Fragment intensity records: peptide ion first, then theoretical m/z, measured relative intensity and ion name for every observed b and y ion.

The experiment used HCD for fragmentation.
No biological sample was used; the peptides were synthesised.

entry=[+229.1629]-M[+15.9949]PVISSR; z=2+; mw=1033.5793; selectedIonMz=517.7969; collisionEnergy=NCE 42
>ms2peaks
658.388 | 999 y6 / 175.119 | 709 y1 / 377.206 | 220 b1 / 462.267 | 110 y4 / 262.151 | 100 y2 / 573.327 | 100 b3 / 349.183 | 90 y3 / 773.443 | 60 b5 /
329.698 | 40 y6++ / 561.336 | 40 y5 / 686.411 | 40 b4

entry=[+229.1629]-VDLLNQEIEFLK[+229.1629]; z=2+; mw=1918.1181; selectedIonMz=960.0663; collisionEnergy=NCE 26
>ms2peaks
444.266 | 999 b2 / 376.276 | 799 y1 / 670.434 | 539 b4 / 1475.867 | 440 y10 / 636.428 | 430 y3 / 329.239 | 420 b1 / 1249.699 | 420 y8 / 557.350 | 370 b3 /
1041.578 | 340 b7 / 765.471 | 320 y4 / 1283.704 | 320 b9 / 489.360 | 310 y2 / 878.555 | 310 y5 / 1543.857 | 310 b11 / 1007.597 | 260 y6 / 784.477 | 250 b5 /
912.535 | 240 b6 / 1590.894 | 230 y11 / 1135.656 | 220 y7 / 1430.773 | 200 b10 / 1154.662 | 190 b8 / 1362.783 | 170 y9

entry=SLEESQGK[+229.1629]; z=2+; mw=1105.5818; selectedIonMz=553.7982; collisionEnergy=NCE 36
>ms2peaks
433.297 | 999 y2 / 648.388 | 759 y4 / 201.123 | 519 b2 / 561.356 | 460 y3 / 777.430 | 380 y5 / 376.276 | 210 y1 / 906.473 | 210 y6 / 330.166 | 170 b3

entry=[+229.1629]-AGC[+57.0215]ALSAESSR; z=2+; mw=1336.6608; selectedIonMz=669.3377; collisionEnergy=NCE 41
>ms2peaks
589.297 | 999 b4 / 175.119 | 829 y1 / 349.183 | 719 y3 / 789.413 | 639 b6 / 518.259 | 609 b3 / 702.381 | 599 b5 / 1037.468 | 519 y10 / 301.207 | 380 b1 /
989.492 | 340 b8 / 860.450 | 330 b7 / 636.295 | 230 y6 / 820.416 | 200 y8 / 358.229 | 170 b2 / 749.379 | 160 y7 / 262.151 | 150 y2 / 549.263 | 130 y5 /
980.447 | 130 y9 / 1076.524 | 90 b9 / 478.226 | 70 y4

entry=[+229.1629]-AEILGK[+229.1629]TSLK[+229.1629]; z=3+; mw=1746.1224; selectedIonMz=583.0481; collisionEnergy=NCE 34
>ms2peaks
430.250 | 999 b2 / 376.276 | 609 y1 / 543.334 | 589 b3 / 677.440 | 509 y4 / 546.363 | 450 y6++ / 659.447 | 450 y8++ / 301.207 | 420 b1 / 602.905 | 420 y7++ /
723.968 | 400 y9++ / 576.392 | 370 y3 / 656.418 | 360 b4 / 535.852 | 260 b6++ / 629.892 | 250 b8++ / 489.360 | 220 y2 / 1091.719 | 180 y6 / 686.434 | 160 b9++ /
586.376 | 150 b7++ / 713.440 | 150 b5 / 517.852 | 100 y5++ / 1204.803 | 80 y7 / 1034.697 | 30 y5 / 1070.697 | 30 b6 / 1171.745 | 30 b7 / 1258.777 | 20 b8 /
1371.861 | 20 b9

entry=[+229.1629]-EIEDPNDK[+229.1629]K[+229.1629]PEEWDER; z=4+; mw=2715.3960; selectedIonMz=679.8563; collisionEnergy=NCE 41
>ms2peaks
304.162 | 999 y2 / 716.366 | 799 b4 / 175.119 | 360 y1 / 359.213 | 280 b1 / 960.406 | 190 y7 / 667.686 | 170 y12+++ / 601.339 | 160 b3 / 472.297 | 120 b2 /
558.979 | 70 y9+++ / 605.268 | 70 y4 / 1042.489 | 70 b7 / 734.310 | 60 y5 / 805.088 | 50 b14+++ / 586.340 | 30 b9+++ / 1001.026 | 30 y12++ / 419.188 | 20 y3 /
659.335 | 20 y8++ / 700.377 | 20 b8++ / 704.719 | 20 b12+++ / 837.964 | 20 y9++ / 661.705 | 10 b11+++ / 863.353 | 10 y6 / 927.462 | 10 b6 / 952.499 | 10 y11++

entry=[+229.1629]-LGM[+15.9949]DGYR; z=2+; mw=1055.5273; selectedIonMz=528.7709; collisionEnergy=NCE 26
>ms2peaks
395.204 | 999 y3 / 662.338 | 609 b4 / 175.119 | 160 y1 / 882.423 | 110 b6 / 719.360 | 100 b5 / 343.254 | 70 b1 / 714.288 | 70 y6 / 510.231 | 20 y4 /
547.311 | 20 b3 / 400.276 | 10 b2

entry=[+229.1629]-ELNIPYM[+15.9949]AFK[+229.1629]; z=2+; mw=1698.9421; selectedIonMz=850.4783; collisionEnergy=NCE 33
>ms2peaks
586.340 | 999 b3 / 699.424 | 699 b4 / 359.213 | 430 b1 / 376.276 | 320 y1 / 472.297 | 250 b2 / 1001.533 | 190 y6 / 523.344 | 170 y2 / 594.381 | 150 y3 /
501.270 | 40 y6++ / 959.540 | 40 b6 / 741.417 | 30 y4 / 796.477 | 30 b5 / 1114.617 | 20 y7 / 1228.660 | 20 y8 / 557.812 | 10 y7++ / 904.480 | 10 y5

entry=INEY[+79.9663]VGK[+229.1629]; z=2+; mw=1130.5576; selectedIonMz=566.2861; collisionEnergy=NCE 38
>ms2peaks
433.297 | 999 y2 / 532.366 | 529 y3 / 228.134 | 200 b2 / 775.395 | 190 y4 / 376.276 | 170 y1 / 357.177 | 90 b3 / 904.438 | 50 y5 / 600.207 | 30 b4 /
1018.481 | 10 y6

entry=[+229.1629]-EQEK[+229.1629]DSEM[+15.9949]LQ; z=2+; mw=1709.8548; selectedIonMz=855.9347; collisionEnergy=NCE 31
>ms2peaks
544.803 | 999 b5++ / 782.900 | 869 b9++ / 726.358 | 619 b8++ / 652.840 | 500 b7++ / 359.213 | 110 b1 / 588.319 | 110 b6++ / 616.314 | 90 b3 / 1088.599 | 80 b5 /
1304.673 | 70 b7 / 1352.656 | 50 y9 / 147.076 | 30 y1 / 1095.555 | 30 y7 / 260.160 | 20 y2 / 407.196 | 20 y3 / 973.572 | 20 b4

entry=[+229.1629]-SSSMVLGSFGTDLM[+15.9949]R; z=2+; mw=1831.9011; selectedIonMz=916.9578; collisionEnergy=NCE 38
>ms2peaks
721.375 | 999 b5 / 622.307 | 925 b4 / 175.119 | 666 y1 / 491.266 | 530 b3 / 834.459 | 530 b6 / 317.202 | 444 b1 / 891.481 | 308 b7 / 978.513 | 296 b8 /
404.234 | 259 b2 / 1398.677 | 234 b12 / 435.238 | 148 y3 / 1182.603 | 74 b10 / 1125.581 | 62 b9 / 999.456 | 37 y9 / 1511.761 | 25 b13

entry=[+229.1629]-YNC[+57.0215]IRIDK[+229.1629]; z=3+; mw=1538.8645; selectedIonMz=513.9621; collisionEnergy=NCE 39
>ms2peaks
376.276 | 999 y1 / 491.303 | 779 y2 / 582.805 | 739 b7++ / 604.387 | 609 y3 / 667.307 | 599 b3 / 507.276 | 450 b2 / 468.750 | 400 b5++ / 574.326 | 250 y7++ /
393.234 | 240 b1 / 780.391 | 120 b4 / 437.290 | 90 y5++ / 517.305 | 90 y6++ / 525.292 | 70 b6++ / 380.748 | 50 y4++ / 302.697 | 20 y3++